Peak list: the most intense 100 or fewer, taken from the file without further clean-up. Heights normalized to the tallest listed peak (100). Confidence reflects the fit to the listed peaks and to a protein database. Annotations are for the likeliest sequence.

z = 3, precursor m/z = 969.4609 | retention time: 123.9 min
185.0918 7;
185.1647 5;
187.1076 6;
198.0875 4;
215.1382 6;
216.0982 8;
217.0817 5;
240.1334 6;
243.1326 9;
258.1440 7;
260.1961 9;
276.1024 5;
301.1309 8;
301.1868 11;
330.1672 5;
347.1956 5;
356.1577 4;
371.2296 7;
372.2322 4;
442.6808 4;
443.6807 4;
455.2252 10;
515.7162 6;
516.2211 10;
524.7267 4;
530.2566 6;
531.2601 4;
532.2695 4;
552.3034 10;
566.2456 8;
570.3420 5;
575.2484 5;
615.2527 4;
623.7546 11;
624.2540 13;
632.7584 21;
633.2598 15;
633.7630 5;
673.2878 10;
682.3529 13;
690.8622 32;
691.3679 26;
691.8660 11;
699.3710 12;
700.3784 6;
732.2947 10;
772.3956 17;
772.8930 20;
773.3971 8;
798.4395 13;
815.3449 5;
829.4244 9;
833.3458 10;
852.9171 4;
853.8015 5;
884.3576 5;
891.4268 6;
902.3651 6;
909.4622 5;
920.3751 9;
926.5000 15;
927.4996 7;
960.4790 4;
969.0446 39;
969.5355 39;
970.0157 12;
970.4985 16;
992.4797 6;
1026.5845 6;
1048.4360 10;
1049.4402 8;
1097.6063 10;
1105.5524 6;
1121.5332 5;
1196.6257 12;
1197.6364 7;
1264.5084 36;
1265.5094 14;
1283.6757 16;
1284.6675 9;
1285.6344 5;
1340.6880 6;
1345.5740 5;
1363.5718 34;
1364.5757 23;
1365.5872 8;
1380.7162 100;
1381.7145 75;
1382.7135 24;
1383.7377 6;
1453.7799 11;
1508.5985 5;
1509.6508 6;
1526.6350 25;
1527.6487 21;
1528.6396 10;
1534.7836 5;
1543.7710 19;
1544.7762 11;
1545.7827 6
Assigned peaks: 185.09: internal-PS, 198.09: internal-NT-H2O, 215.14: internal-EL-CO, 216.10: internal-NT, 217.08: internal-TD, 243.13: internal-EL, 260.20: y2, 301.13: b2, 356.16: internal-PSGN, 371.23: y3-H2O, 372.23: y3-H2O M+1, 455.23: internal-PSGNV, 515.72: b9-H2O++, 516.22: b4, 524.73: b9++, 552.30: y4, 566.25: b10-H2O++, 575.25: b10++, 623.75: b11-H2O++, 624.25: b11-H2O++ M+1, 632.76: b11++, 633.26: b11++ M+1, 633.76: b11++ M+2, 673.29: b12-H2O++, 682.35: y5-NH3, 690.86: y12++, 691.37: y12++ M+1, 691.87: y12++ M+2, 699.37: y5, 700.38: y5 M+1, 732.29: b6, 772.40: y13++, 772.89: y13++ M+1, 773.40: y13++ M+2, 798.44: y6, 833.35: b7, 902.37: b8-H2O, 909.46: y7-NH3, 920.38: b8, 926.50: y7, 927.50: y7 M+1, 1048.44: b9, 1049.44: b9 M+1, 1196.63: y10, 1197.64: y10 M+1, 1264.51: b11, 1265.51: b11 M+1, 1283.68: y11, 1345.57: b12-H2O, 1363.57: b12, 1364.58: b12 M+1, 1365.59: b12 M+2, 1380.72: y12, 1381.71: y12 M+1, 1382.71: y12 M+2, 1526.64: b13, 1527.65: b13 M+1, 1528.64: b13 M+2, 1543.77: y13, 1544.78: y13 M+1, 1545.78: y13 M+2
Top candidate: YHNTTDTSQTDVYPSGNVQVFYELK 0.90
Mods: none
Share of listed intensity explained: 74%
Cleavages seen: 17 of 24
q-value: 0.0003
Source protein: Outer membrane protein c (oprC, O66812)
Taxon: Aquifex aeolicus

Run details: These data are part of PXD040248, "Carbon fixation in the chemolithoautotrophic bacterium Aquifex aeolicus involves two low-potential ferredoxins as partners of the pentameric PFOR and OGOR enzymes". Source species: Aquifex aeolicus. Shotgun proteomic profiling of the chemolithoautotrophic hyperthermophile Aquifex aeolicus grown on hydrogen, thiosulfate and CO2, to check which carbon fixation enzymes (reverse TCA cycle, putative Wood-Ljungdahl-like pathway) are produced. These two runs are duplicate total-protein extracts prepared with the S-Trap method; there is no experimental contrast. The sample: strain: VF5; material: cells; medium: SME mineral medium with thiosulfate under H2/CO2; time: late exponential phase; extract: total protein extract (5% SDS), S-Trap digestion. The enzyme used for digestion was trypsin. Acquired on Q Exactive with HCD.